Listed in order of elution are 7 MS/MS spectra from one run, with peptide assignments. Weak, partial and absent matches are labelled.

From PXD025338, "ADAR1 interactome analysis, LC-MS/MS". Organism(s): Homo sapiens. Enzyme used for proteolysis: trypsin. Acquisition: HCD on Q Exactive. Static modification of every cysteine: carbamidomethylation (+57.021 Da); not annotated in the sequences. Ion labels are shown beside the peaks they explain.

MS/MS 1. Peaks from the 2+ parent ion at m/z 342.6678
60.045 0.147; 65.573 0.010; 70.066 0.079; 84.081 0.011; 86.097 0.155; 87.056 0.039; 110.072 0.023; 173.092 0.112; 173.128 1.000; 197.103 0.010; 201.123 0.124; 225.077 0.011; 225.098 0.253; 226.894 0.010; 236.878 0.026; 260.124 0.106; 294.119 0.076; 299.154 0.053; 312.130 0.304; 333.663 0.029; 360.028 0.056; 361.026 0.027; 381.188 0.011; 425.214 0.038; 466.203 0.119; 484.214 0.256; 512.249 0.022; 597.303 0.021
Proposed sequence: unassigned

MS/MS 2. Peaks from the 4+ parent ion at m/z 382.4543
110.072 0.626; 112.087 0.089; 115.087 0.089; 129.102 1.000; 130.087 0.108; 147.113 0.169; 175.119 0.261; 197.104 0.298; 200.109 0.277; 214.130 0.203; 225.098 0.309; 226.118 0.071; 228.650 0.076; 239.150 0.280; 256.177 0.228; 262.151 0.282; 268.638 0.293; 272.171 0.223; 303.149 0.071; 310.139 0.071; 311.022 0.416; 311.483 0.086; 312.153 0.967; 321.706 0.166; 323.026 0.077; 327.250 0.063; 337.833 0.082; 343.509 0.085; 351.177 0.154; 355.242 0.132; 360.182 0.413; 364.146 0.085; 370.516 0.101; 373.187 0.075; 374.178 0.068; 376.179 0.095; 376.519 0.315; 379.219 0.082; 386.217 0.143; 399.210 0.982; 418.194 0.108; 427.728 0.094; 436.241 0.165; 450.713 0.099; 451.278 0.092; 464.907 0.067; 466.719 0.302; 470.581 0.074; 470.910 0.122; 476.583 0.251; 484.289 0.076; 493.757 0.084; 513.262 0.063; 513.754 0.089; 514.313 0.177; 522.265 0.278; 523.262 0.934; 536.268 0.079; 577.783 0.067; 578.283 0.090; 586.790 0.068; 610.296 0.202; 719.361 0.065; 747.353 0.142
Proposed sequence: no reliable match

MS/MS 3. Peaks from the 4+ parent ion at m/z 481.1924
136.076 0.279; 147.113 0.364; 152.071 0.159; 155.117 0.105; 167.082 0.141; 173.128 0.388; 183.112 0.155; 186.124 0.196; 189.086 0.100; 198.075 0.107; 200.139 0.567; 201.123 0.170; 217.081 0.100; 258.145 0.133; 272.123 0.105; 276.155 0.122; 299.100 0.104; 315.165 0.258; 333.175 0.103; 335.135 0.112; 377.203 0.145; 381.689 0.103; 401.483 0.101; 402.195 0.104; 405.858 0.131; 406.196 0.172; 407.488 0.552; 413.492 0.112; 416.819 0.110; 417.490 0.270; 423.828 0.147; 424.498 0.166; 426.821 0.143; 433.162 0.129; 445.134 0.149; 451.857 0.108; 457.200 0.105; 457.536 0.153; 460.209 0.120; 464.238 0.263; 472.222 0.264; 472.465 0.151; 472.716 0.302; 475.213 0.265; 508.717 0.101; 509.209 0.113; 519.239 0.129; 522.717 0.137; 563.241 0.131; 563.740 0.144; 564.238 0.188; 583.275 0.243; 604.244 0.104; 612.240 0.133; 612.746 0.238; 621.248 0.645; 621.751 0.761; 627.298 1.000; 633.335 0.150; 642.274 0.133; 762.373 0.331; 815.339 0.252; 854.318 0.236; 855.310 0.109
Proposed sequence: unknown

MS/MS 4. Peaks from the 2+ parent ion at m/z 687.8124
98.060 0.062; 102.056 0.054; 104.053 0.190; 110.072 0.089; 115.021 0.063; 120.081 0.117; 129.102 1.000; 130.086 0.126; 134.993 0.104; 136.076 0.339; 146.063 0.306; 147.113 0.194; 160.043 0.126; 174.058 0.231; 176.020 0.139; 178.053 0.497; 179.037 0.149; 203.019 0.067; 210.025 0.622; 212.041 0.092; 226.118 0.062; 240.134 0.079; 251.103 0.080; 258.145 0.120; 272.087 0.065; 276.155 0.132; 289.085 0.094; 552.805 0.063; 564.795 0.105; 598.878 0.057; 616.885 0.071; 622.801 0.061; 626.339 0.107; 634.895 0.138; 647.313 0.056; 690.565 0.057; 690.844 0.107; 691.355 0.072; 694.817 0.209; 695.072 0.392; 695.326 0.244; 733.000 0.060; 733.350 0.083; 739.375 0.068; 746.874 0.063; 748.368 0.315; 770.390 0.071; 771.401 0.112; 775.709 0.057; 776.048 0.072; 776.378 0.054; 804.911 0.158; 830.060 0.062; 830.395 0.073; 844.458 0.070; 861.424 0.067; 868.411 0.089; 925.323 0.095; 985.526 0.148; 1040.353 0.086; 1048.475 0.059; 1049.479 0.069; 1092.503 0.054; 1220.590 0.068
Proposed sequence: none found

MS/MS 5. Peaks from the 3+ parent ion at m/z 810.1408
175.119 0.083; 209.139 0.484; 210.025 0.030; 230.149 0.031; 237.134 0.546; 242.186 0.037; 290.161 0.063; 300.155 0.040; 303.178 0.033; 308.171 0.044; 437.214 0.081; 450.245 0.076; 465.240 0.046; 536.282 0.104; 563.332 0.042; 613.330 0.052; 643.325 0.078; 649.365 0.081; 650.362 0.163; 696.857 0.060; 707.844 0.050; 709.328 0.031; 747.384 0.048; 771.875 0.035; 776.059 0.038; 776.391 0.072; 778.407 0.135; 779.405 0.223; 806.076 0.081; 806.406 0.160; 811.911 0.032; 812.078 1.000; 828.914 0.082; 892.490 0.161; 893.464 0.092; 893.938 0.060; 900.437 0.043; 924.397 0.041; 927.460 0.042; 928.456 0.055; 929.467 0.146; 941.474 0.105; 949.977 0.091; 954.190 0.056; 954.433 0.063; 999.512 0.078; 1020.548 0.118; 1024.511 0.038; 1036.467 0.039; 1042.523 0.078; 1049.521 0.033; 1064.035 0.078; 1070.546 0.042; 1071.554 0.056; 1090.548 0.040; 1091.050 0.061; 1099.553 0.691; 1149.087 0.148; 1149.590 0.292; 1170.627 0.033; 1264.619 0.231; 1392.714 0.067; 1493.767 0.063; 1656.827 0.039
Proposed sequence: unassigned

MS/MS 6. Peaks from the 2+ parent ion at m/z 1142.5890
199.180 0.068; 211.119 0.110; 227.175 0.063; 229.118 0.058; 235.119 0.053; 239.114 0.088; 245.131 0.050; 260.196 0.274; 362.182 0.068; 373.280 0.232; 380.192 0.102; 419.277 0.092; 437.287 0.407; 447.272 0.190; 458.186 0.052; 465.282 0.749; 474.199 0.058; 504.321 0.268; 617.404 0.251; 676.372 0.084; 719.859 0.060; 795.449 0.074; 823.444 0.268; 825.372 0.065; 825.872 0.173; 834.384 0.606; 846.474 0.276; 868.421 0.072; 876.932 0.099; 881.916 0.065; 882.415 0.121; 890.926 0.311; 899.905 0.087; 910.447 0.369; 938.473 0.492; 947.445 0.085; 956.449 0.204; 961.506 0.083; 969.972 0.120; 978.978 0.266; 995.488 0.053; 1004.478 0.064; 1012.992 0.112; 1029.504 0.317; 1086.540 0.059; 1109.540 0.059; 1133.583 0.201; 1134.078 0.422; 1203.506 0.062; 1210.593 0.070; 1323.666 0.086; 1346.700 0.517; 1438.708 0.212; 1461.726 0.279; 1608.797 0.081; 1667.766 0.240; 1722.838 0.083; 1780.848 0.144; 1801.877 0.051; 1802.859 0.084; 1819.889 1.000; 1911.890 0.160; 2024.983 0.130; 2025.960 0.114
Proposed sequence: not identified

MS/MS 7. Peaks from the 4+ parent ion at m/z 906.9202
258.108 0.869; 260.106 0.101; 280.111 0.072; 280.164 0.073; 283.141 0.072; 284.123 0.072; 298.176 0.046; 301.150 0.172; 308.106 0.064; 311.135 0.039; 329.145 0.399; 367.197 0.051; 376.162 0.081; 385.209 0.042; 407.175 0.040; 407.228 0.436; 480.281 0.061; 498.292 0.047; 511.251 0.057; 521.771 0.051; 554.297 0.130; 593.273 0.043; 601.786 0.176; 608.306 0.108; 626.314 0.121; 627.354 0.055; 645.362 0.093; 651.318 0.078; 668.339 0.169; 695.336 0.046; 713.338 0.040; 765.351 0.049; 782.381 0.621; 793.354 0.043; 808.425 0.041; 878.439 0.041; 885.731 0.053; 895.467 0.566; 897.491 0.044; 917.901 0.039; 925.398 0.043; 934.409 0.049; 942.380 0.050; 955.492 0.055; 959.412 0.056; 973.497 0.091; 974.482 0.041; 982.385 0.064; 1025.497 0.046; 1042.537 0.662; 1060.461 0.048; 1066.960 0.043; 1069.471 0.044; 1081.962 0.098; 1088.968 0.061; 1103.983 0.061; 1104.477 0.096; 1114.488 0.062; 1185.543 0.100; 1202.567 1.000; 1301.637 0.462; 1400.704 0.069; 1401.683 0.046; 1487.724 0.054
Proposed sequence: unassigned